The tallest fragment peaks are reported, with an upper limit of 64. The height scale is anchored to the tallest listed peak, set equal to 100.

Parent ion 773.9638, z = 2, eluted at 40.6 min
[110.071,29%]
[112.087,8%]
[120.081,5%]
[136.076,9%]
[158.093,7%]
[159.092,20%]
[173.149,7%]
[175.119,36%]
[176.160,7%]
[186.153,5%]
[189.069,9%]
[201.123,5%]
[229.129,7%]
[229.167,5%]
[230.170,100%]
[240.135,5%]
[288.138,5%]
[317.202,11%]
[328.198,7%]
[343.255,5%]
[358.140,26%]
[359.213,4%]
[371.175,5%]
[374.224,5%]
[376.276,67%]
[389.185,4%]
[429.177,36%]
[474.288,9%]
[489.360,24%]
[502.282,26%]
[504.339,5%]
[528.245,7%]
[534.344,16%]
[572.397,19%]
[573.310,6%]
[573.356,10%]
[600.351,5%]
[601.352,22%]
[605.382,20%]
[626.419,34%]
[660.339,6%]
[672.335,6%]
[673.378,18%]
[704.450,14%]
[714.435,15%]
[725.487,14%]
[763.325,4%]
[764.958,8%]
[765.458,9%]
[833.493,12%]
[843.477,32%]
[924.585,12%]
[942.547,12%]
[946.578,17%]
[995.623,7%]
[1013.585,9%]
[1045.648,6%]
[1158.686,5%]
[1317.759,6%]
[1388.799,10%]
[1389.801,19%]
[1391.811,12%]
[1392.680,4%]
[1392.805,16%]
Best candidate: (+229.16)-SGQVLEVAGTK(+229.16) (99%)
Mods: a TMT 6/10/11-plex tag on the N-terminus and a TMT 6/10/11-plex tag on K11
Elemental formula: C62[13C]8H121N15[15N]2O21
Mass error: -0.1 ppm
Explained intensity: 46%
Bonds covered: 9 of 10
Protein: V-type proton ATPase subunit B, kidney isoform (Atp6v1b1, Q91YH6)
Location: 77-87
Protein's organism: Mus musculus
Fragment assignments: [(230.170, "tag ion"), (317.202, "b1"), (374.224, "b2"), (376.276, "y1"), (474.288, "a3"), (502.282, "b3"), (534.344, "y3"), (573.356, "a4"), (601.352, "b4"), (605.382, "y4"), (704.450, "y5"), (714.435, "b5"), (764.958, "p-18(2+)"), (765.458, "p-17(2+)"), (833.493, "y6"), (843.477, "b6"), (942.547, "b7"), (946.578, "y7"), (1013.585, "b8"), (1045.648, "y8")]

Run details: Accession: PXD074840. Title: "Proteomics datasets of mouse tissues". The sample comes from Mus musculus. Tissue-resolved proteome and N-glycoproteome atlas of adult male and female C57BL/6N mice across many tissues. Each tissue was analysed as a TMT 11-plex set of five males and five females plus a pooled reference. The sample: strain: C57BL/6N; sex: male and female mixed in TMT set. Digestion protease: trypsin. Mass spectrometer: Orbitrap Exploris 240. Fragmentation method: HCD.